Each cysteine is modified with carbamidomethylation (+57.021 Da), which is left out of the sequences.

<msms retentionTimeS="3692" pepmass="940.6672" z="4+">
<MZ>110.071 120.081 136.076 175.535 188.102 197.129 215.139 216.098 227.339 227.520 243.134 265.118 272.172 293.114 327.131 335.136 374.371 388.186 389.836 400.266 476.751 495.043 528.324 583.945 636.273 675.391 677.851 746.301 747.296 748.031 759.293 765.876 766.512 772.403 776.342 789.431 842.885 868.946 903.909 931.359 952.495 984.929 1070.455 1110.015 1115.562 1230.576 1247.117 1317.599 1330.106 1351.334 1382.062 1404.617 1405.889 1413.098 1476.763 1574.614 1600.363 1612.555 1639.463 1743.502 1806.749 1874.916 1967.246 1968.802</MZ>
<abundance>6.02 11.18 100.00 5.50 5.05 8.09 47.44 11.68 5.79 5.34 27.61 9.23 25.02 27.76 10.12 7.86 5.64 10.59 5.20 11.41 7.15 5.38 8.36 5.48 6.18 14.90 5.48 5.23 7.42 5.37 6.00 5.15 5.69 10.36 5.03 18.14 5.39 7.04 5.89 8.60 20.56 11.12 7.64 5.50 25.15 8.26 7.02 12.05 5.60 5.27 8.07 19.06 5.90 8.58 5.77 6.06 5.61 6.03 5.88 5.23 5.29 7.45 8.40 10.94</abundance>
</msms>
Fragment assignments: {"y2 +PR": 272.172, "y3 +K": 400.266, "y4 +Q": 528.324, "y5 +F": 675.391, "y6 +N": 789.431, "y7 +Y": 952.495, "y7^2": 476.751, "y8 +Y": 1115.562, "y9 +D": 1230.576, "y10 +S": 1317.599, "y16^2": 984.929, "y18^2 +HI": 1110.015, "y23^2": 1413.098, "b2 +EL": 243.134, "y6-NH3": 772.403, "y23-NH3^2": 1404.617, "b3-H2O": 388.186, "a2": 215.139, "internal-NT-CO": 188.102, "internal-NT": 216.098, "internal-YE-CO": 265.118, "internal-YE": 293.114, "internal-YY": 327.131, "internal-YGN": 335.136, "H immonium": 110.071, "F immonium": 120.081, "Y immonium": 136.076}
Hits:
* ELYENTGQSNFEEHIYGNETSSDYYNFQKPR (confidence 90%)
Molecular formula: C165H231N43O59; Precursor error: -0.0 ppm; Share of listed intensity explained: 68%; Cleavages seen: 13 of 30; Protein match: Protein GAPT (GAPT, Q8N292); Taxon: Homo sapiens; Precursor neutral mass: 3758.640 Da; Order taken from the database: E1-L2, Y3-Q8, S9-E13, H14-I15, Y16-S21, P30-R31

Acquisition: The sample material stems from Homo sapiens. The sample: clinical group: histologically normal; time: adult; material: B cells; extract: basic reversed-phase peptide fractionation; method: basic reversed-phase fractionation, LTQ Orbitrap Elite; fraction: 05. The protease here was trypsin. The peptide ions were fragmented by HCD.